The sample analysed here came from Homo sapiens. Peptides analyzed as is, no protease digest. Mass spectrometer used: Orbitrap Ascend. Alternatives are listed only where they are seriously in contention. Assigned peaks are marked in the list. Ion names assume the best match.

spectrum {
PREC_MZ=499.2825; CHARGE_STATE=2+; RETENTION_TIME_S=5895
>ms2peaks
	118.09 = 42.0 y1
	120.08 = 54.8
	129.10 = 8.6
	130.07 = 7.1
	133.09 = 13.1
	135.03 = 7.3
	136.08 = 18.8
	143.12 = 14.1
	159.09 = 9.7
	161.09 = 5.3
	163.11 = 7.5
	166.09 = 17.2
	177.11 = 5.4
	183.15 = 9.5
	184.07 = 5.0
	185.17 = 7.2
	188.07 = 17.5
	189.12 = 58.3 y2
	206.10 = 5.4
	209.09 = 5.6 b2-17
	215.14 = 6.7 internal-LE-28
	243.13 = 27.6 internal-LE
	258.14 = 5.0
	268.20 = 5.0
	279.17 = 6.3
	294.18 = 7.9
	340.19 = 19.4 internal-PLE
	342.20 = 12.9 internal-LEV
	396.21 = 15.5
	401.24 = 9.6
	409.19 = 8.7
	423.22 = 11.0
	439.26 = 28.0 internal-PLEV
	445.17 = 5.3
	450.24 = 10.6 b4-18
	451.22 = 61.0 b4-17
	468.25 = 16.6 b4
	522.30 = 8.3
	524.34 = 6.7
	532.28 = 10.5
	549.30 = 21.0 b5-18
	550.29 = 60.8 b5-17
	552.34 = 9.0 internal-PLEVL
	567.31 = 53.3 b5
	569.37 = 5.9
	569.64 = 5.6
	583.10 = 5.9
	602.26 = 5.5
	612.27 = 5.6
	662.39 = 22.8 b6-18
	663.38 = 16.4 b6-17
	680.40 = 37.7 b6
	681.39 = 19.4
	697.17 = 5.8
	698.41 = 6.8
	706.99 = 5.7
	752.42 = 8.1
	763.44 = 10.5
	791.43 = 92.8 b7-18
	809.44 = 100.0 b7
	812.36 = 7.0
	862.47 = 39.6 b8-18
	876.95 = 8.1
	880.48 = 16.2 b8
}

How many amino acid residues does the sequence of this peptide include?
Peptide length = 9 residues.

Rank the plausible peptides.
QPLEVLEAV
Certainty: 98%
Competing matches: nothing close